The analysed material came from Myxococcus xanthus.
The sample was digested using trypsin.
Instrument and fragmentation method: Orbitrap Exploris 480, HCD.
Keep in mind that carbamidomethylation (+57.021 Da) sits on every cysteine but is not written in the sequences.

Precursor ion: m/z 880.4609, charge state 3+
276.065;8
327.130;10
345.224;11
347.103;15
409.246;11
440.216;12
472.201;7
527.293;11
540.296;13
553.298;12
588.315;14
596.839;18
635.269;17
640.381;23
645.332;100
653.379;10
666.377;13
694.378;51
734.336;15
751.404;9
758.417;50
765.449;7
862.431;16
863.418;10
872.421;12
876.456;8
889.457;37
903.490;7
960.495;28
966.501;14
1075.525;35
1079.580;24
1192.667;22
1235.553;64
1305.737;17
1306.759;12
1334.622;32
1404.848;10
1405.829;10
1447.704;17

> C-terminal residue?
R (arginine).

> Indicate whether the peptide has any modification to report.
Negative.

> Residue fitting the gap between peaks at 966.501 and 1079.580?
The residue mass of leucine or isoleucine (L/I) is 113.084, which matches the gap of 113.079.

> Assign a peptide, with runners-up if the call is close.
IKGNVQPDNILLVCDAMIGQDAVR
Assignment confidence: 99%
Alternatives: -

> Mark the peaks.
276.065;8 [internal-CD]
327.130;10 [internal-PDN]
345.224;11 [y3]
347.103;15 [internal-CDA]
409.246;11 [unassigned]
440.216;12 [internal-VQPD]
472.201;7 [unassigned]
527.293;11 [unassigned]
540.296;13 [b10++]
553.298;12 [internal-PDNIL]
588.315;14 [y5]
596.839;18 [b11++]
635.269;17 [unassigned]
640.381;23 [b6]
645.332;100 [y6]
653.379;10 [b12++]
666.377;13 [unassigned]
694.378;51 [unassigned]
734.336;15 [unassigned]
751.404;9 [unassigned]
758.417;50 [y7]
765.449;7 [unassigned]
862.431;16 [unassigned]
863.418;10 [unassigned]
872.421;12 [y8-NH3]
876.456;8 [unassigned]
889.457;37 [y8]
903.490;7 [unassigned]
960.495;28 [y9]
966.501;14 [b9]
1075.525;35 [y10]
1079.580;24 [b10]
1192.667;22 [b11]
1235.553;64 [y11]
1305.737;17 [unassigned]
1306.759;12 [unassigned]
1334.622;32 [y12]
1404.848;10 [unassigned]
1405.829;10 [unassigned]
1447.704;17 [y13]